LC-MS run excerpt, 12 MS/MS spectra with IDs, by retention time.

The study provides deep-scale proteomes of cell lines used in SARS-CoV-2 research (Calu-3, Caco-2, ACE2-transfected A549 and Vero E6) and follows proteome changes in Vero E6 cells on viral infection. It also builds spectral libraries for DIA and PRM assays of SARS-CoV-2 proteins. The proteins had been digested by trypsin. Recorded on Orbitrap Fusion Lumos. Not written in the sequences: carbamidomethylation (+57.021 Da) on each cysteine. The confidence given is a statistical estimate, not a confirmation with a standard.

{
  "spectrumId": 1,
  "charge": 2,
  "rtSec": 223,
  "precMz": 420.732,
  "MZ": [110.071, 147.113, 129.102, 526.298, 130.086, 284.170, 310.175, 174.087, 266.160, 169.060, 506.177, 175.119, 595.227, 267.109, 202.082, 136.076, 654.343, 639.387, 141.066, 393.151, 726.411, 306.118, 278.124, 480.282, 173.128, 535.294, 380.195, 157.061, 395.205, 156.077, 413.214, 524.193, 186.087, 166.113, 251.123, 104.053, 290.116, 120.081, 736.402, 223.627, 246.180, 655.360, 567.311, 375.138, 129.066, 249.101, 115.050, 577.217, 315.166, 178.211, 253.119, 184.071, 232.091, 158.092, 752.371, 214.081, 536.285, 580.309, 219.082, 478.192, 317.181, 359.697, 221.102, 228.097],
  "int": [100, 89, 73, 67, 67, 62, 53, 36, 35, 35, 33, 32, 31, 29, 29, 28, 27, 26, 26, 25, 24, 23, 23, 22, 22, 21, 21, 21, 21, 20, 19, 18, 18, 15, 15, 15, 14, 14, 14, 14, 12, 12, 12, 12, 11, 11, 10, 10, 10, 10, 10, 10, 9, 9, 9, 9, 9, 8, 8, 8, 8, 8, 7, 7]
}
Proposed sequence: NSLLEHK - 99%
Formula: C36H61N11O12; Cleavages seen: 6 of 6
Interpreted peaks: 110.071 [imm. H] | 129.102 [y1-18] | 130.086 [y1-17] | 147.113 [y1] | 174.087 [a2] | 184.071 [b2-18] | 202.082 [b2] | 266.160 [y2-18] | 284.170 [y2] | 315.166 [b3] | 380.195 [LEH internal] | 395.205 [y3-18] | 413.214 [y3] | 526.298 [y4] | 639.387 [y5] | 726.411 [y6]

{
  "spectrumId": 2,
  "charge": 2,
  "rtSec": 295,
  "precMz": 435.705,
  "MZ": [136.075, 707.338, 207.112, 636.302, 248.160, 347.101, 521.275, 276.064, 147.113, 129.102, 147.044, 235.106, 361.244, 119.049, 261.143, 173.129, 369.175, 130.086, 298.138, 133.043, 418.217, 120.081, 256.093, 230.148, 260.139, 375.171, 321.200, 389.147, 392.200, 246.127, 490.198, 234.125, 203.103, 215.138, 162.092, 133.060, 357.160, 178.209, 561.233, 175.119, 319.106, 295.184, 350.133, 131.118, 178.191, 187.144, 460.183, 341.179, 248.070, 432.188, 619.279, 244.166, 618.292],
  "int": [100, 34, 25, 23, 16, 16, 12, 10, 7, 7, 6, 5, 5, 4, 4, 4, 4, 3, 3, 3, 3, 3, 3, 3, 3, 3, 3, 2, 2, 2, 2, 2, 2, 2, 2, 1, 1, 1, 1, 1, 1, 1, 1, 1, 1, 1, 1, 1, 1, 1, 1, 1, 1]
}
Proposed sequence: YADCITK - 99%
Formula: C37H59N9O13S; Cleavages seen: 6 of 6
Interpreted peaks: 129.102 [y1-18] | 130.086 [y1-17] | 133.043 [imm. C(cam)] | 136.075 [imm. Y] | 147.113 [y1] | 187.144 [IT-28 internal] | 207.112 [a2] | 215.138 [IT internal] | 230.148 [y2-18] | 235.106 [b2] | 248.070 [DC-28 internal] | 248.160 [y2] | 261.143 [y4^2] | 276.064 [DC internal] | 347.101 [ADC internal] | 350.133 [b3] | 357.160 [CIT-18 internal] | 361.244 [y3] | 375.171 [CIT internal] | 389.147 [DCI internal] | 460.183 [ADCI internal] | 490.198 [DCIT internal] | 521.275 [y4] | 618.292 [y5-18] | 619.279 [y5-17] | 636.302 [y5] | 707.338 [y6]

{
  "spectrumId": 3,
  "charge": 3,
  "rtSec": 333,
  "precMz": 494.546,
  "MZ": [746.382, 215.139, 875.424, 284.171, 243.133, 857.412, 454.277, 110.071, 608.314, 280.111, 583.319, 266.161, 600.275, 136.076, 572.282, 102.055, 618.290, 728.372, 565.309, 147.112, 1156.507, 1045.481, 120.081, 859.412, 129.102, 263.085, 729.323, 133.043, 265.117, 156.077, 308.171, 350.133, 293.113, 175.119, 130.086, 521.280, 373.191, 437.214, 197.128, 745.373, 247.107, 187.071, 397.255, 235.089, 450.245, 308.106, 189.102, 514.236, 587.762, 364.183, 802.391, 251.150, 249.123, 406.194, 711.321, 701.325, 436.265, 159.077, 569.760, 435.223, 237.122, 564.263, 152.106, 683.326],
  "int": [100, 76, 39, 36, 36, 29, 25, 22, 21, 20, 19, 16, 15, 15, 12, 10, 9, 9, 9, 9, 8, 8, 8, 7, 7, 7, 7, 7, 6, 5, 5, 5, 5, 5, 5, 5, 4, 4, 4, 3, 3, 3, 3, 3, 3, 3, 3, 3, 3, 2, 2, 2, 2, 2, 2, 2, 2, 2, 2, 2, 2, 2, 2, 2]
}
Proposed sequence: CFEGEGGHSAFQR - 99%
Formula: C62H88N20O21S; Cleavages seen: 9 of 12
Interpreted peaks: 102.055 [imm. E] | 110.071 [imm. H] | 120.081 [imm. F] | 133.043 [a1] | 175.119 [y1] | 280.111 [a2] | 308.106 [b2] | 364.183 [y6-18^2] | 373.191 [y6^2] | 450.245 [y3] | 514.236 [y10-18^2] | 521.280 [y4] | 587.762 [y11^2] | 608.314 [y5] | 745.373 [y6] | 802.391 [y7] | 859.412 [y8] | 1045.481 [y10] | 1156.507 [y11-18]

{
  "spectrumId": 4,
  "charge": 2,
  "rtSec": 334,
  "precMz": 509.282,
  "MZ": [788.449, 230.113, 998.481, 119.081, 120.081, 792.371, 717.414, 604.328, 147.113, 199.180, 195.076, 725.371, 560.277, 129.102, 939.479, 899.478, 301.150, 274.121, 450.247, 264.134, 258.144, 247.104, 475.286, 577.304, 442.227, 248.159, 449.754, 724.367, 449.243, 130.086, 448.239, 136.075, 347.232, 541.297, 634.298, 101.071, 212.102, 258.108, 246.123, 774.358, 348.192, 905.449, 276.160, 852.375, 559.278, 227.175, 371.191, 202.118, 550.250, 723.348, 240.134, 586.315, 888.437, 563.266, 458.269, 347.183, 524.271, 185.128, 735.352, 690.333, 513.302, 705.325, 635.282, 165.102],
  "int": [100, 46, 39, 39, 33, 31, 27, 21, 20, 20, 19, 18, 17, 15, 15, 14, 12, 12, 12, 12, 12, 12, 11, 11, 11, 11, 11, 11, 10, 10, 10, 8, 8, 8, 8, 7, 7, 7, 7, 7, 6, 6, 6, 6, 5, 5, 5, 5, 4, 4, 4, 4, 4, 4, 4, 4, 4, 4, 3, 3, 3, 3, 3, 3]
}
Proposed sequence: TQALEQVTK - 99%
Formula: C43H76N12O16; Cleavages seen: 7 of 8
Interpreted peaks: 101.071 [imm. Q] | 129.102 [y1-18] | 130.086 [y1-17] | 147.113 [y1] | 202.118 [a2] | 212.102 [b2-18] | 230.113 [b2] | 248.159 [y2] | 301.150 [b3] | 347.232 [y3] | 371.191 [LEQ internal] | 442.227 [QALE internal] | 449.754 [y8-18^2] | 450.247 [y8-17^2] | 475.286 [y4] | 586.315 [y5-18] | 604.328 [y5] | 717.414 [y6] | 788.449 [y7] | 899.478 [y8-17]

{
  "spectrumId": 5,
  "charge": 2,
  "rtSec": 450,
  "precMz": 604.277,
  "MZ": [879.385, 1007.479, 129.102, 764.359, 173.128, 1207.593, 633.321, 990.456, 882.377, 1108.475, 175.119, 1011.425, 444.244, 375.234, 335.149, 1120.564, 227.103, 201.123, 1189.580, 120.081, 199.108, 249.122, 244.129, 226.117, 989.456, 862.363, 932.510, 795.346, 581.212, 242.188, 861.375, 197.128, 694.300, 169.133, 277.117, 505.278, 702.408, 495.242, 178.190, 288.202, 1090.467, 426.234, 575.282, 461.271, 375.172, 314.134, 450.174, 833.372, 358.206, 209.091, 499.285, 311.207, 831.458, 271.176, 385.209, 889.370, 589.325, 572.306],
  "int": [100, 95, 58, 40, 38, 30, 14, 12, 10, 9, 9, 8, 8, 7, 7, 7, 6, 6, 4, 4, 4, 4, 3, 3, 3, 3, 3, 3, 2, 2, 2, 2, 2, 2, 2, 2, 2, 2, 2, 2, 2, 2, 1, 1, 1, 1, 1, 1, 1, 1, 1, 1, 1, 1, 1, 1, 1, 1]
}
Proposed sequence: VPESTLMDCR - 90%
Formula: C48H82N14O18S2; Cleavages seen: 9 of 9
Interpreted peaks: 169.133 [a2] | 175.119 [y1] | 197.128 [b2] | 335.149 [y2] | 450.174 [y3] | 581.212 [y4] | 694.300 [y5] | 795.346 [y6] | 882.377 [y7] | 1011.425 [y8] | 1090.467 [y9-18] | 1108.475 [y9]
Further peaks fit a co-eluting peptide: SLKDMEESIR/2 at m/z 604.30, with 201.123 [b2] | 288.202 [y2] | 375.234 [y3] | 444.244 [b4] | 575.282 [b5] | 633.321 [y5] | 764.359 [y6] | 833.372 [b7] | 879.385 [y7] | 1007.479 [y8] | 1120.564 [y9]

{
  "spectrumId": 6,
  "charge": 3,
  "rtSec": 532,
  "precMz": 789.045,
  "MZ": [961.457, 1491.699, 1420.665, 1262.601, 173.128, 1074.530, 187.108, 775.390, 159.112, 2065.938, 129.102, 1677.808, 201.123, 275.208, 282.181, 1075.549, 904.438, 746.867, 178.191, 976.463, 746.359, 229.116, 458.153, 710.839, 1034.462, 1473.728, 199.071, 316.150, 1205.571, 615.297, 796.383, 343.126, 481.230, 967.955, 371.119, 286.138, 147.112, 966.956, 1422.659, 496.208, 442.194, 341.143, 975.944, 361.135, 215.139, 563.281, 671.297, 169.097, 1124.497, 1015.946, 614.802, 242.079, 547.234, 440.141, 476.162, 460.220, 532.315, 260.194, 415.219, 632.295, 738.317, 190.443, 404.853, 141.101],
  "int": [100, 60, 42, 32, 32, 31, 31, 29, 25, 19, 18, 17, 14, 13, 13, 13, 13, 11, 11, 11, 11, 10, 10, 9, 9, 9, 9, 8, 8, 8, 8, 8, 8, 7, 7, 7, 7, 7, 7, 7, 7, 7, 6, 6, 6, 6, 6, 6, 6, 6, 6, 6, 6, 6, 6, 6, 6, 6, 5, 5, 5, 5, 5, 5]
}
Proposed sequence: VSIDGSESVAGTGMIGENEQEKK - 99%
Formula: C96H161N27O40S; Cleavages seen: 15 of 22
Interpreted peaks: 129.102 [y1-18] | 147.112 [y1] | 159.112 [a2] | 169.097 [b2-18] | 173.128 [SI-28 internal] | 187.108 [b2] | 201.123 [SI internal] | 229.116 [ID internal] | 275.208 [y2] | 282.181 [b3-18] | 286.138 [IDG internal] | 316.150 [SID internal] | 361.135 [GSES internal] | 415.219 [b4] | 481.230 [y8^2] | 532.315 [y4] | 710.839 [y13^2] | 746.359 [y14^2] | 746.867 [y14^2 iso1] | 775.390 [y6] | 904.438 [y7] | 961.457 [y8] | 966.956 [y19-18^2] | 975.944 [y19^2] | 1074.530 [y9] | 1205.571 [y10] | 1262.601 [y11] | 1420.665 [y13] | 1473.728 [y14-18] | 1491.699 [y14] | 1677.808 [y16] | 2065.938 [y20]

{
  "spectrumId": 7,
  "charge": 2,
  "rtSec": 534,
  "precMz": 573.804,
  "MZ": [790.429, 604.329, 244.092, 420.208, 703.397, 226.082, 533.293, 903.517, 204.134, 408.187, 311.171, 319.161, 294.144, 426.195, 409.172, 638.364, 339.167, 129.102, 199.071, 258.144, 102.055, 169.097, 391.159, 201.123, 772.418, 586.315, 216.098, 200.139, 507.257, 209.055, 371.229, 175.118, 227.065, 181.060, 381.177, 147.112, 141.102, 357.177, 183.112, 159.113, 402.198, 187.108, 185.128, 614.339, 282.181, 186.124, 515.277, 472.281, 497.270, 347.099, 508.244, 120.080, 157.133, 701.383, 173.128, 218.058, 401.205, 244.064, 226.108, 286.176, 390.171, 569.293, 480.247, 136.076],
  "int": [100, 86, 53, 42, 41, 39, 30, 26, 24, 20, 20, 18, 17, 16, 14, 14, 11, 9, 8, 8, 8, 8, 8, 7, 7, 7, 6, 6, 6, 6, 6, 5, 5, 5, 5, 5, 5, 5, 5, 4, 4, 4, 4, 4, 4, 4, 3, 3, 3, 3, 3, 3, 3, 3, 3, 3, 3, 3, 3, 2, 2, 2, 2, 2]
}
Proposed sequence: ENISVALTDGK - 99%
Formula: C48H83N13O19; Cleavages seen: 9 of 10
Interpreted peaks: 102.055 [a1] | 129.102 [y1-18] | 147.112 [y1] | 157.133 [AL-28 internal] | 173.128 [IS-28 internal] | 183.112 [IS-18 internal] | 185.128 [AL internal] | 186.124 [y2-18] | 187.108 [y2-17] | 201.123 [IS internal] | 204.134 [y2] | 216.098 [a2] | 226.082 [b2-18] | 227.065 [b2-17] | 244.092 [b2] | 258.144 [y5-18^2] | 286.176 [ALT internal] | 319.161 [y3] | 339.167 [b3-18] | 357.177 [b3] | 371.229 [ISVA internal] | 401.205 [ALTD internal] | 402.198 [y4-18] | 420.208 [y4] | 426.195 [b4-18] | 515.277 [y5-18] | 533.293 [y5] | 586.315 [y6-18] | 604.329 [y6] | 703.397 [y7] | 772.418 [y8-18] | 790.429 [y8] | 903.517 [y9]

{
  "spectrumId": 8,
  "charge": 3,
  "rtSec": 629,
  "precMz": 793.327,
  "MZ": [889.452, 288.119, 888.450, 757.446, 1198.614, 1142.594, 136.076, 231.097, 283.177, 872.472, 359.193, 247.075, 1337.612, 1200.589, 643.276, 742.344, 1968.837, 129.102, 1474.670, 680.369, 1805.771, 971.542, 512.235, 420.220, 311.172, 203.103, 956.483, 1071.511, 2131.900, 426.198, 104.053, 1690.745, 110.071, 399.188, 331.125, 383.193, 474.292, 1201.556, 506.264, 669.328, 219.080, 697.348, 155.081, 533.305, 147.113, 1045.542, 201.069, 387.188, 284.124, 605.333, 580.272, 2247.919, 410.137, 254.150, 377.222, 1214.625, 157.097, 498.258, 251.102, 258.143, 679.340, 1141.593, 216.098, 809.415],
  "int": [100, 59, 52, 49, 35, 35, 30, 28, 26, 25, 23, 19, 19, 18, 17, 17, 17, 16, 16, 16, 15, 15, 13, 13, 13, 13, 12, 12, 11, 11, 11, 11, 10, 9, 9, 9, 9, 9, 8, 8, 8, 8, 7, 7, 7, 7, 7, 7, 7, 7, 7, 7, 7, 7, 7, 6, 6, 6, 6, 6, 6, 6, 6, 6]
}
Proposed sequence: MDYYDSEHHEDFEFISGTR - 99%
Formula: C104H140N26O37S; Cleavages seen: 12 of 18
Interpreted peaks: 104.053 [imm. M] | 110.071 [imm. H] | 136.076 [imm. Y] | 219.080 [a2] | 247.075 [b2] | 258.143 [ISG internal] | 359.193 [ISGT internal] | 410.137 [b3] | 420.220 [y4] | 533.305 [y5] | 680.369 [y6] | 809.415 [y7] | 956.483 [y8] | 1071.511 [y9] | 1337.612 [y11] | 1474.670 [y12] | 1690.745 [y14] | 1805.771 [y15] | 1968.837 [y16] | 2131.900 [y17]

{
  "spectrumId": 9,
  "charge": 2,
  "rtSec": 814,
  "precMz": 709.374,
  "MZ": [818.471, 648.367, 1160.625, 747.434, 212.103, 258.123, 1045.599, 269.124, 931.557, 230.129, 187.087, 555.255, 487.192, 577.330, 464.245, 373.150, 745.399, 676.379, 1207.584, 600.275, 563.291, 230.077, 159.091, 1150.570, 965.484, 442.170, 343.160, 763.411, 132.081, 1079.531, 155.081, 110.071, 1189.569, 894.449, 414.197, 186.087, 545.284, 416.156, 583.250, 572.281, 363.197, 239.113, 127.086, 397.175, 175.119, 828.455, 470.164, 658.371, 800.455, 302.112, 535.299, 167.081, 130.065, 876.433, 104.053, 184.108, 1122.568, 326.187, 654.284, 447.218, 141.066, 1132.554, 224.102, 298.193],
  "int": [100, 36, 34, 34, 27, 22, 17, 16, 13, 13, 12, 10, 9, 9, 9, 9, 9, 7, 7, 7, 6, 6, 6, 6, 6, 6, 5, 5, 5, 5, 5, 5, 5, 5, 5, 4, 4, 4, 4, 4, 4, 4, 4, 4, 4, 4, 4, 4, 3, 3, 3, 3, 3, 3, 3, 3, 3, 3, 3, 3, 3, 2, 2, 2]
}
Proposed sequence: AWDNIAVALTTSR - 99%
Formula: C62H100N18O20; Cleavages seen: 10 of 12
Interpreted peaks: 159.091 [imm. W] | 175.119 [y1] | 230.077 [DN internal] | 230.129 [a2] | 258.123 [b2] | 302.112 [WD internal] | 343.160 [DNI internal] | 363.197 [y3] | 373.150 [b3] | 414.197 [DNIA internal] | 416.156 [WDN internal] | 447.218 [y4-17] | 464.245 [y4] | 470.164 [b4-17] | 487.192 [b4] | 572.281 [a5] | 577.330 [y5] | 583.250 [b5-17] | 600.275 [b5] | 648.367 [y6] | 654.284 [b6-17] | 747.434 [y7] | 800.455 [y8-18] | 818.471 [y8] | 931.557 [y9] | 1045.599 [y10] | 1160.625 [y11]

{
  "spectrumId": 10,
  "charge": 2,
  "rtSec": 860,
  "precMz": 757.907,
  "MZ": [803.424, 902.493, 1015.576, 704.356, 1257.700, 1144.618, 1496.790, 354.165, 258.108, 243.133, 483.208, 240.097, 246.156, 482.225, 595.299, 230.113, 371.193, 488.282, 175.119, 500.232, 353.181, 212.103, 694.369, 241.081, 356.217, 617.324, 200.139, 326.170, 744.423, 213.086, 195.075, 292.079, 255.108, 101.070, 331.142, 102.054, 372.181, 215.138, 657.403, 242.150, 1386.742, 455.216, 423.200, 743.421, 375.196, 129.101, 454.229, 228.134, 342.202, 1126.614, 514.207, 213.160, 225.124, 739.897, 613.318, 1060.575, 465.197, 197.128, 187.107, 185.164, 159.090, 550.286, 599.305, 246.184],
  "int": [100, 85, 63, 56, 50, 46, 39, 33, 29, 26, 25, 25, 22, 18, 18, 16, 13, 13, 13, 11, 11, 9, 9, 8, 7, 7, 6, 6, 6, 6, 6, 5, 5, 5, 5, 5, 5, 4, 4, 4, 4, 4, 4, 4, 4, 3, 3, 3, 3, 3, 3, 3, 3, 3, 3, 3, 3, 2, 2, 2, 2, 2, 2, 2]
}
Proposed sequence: QELELVVSELEAR - 99%
Formula: C65H111N17O24; Cleavages seen: 12 of 12
Interpreted peaks: 101.070 [a1] | 102.054 [imm. E] | 175.119 [y1] | 185.164 [LV-28 internal] | 187.107 [VS internal] | 213.160 [LV internal] | 215.138 [EL-28 internal] | 225.124 [EL-18 internal] | 230.113 [a2] | 240.097 [b2-18] | 241.081 [b2-17] | 243.133 [EL internal] | 246.156 [y2] | 258.108 [b2] | 342.202 [ELV internal] | 353.181 [b3-18] | 354.165 [b3-17] | 356.217 [LEL internal] | 371.193 [b3] | 375.196 [y3] | 482.225 [b4-18] | 483.208 [b4-17] | 488.282 [y4] | 500.232 [b4] | 613.318 [b5] | 617.324 [y5] | 694.369 [b6-18] | 704.356 [y6] | 803.424 [y7] | 902.493 [y8] | 1015.576 [y9] | 1126.614 [y10-18] | 1144.618 [y10] | 1257.700 [y11] | 1386.742 [y12]

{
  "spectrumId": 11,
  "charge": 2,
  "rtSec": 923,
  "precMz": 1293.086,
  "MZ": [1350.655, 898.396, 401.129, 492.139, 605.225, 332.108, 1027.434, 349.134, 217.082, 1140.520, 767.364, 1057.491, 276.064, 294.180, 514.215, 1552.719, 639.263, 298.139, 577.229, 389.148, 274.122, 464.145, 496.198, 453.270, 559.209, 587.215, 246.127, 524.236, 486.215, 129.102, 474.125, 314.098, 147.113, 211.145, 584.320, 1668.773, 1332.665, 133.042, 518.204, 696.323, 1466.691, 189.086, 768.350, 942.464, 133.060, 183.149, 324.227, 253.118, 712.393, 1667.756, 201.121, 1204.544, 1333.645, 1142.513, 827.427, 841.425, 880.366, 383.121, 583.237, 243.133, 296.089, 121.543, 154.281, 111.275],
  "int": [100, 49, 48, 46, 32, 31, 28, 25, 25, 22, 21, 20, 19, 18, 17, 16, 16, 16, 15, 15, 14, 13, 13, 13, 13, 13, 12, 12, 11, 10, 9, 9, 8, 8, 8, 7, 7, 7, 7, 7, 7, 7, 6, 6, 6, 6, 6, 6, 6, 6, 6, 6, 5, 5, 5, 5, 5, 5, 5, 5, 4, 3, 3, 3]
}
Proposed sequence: SEDCILSLDSDPLLEMKDDDFK - 99%
Formula: C109H173N25O43S2; Cleavages seen: 15 of 21
Interpreted peaks: 129.102 [y1-18] | 133.042 [imm. C(cam)] | 147.113 [y1] | 183.149 [PL-28 internal] | 189.086 [a2] | 201.121 [LS internal] | 211.145 [PL internal] | 217.082 [b2] | 243.133 [LE internal] | 246.127 [CI-28 internal] | 274.122 [CI internal] | 276.064 [DC internal] | 294.180 [y2] | 314.098 [b3-18] | 324.227 [PLL internal] | 332.108 [b3] | 389.148 [DCI internal] | 453.270 [PLLE internal] | 464.145 [a4] | 474.125 [b4-18] | 492.139 [b4] | 524.236 [y4] | 577.229 [a5] | 587.215 [b5-18] | 605.225 [b5] | 639.263 [y5] | 767.364 [y6] | 768.350 [y13-17^2] | 898.396 [y7] | 1027.434 [y8] | 1140.520 [y9] | 1332.665 [y11-18] | 1333.645 [y11-17] | 1350.655 [y11] | 1552.719 [y13] | 1667.756 [y14] | 1668.773 [y14 iso1]

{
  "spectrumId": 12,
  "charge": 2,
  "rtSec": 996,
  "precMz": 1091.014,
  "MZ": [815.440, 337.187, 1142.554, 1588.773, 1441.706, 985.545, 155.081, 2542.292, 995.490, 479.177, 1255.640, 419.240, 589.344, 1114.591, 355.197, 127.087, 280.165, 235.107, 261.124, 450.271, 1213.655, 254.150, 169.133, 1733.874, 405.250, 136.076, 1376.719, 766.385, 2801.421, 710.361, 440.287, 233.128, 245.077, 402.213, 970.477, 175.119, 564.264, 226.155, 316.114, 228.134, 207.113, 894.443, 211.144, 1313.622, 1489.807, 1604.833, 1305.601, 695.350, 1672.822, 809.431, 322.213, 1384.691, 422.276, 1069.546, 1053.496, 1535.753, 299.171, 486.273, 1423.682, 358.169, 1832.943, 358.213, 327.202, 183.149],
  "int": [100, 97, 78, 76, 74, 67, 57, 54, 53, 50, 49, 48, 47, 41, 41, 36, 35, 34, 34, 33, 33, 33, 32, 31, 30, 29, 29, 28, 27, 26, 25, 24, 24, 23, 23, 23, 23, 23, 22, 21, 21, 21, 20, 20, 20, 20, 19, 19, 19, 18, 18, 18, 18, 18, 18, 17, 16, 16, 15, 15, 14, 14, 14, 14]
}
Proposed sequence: YAEDIFGELFTQANTFASR selected as M+1 - 90%
Formula: C99H142N24O32; Cleavages seen: 12 of 18
Interpreted peaks: 136.076 [imm. Y] | 175.119 [y1] | 207.113 [a2] | 235.107 [b2] | 316.114 [AED internal] | 479.177 [b4] | 695.350 [y6] | 766.385 [y7] | 894.443 [y8] | 995.490 [y9] | 1142.554 [y10] | 1255.640 [y11] | 1384.691 [y12] | 1441.706 [y13] | 1588.773 [y14]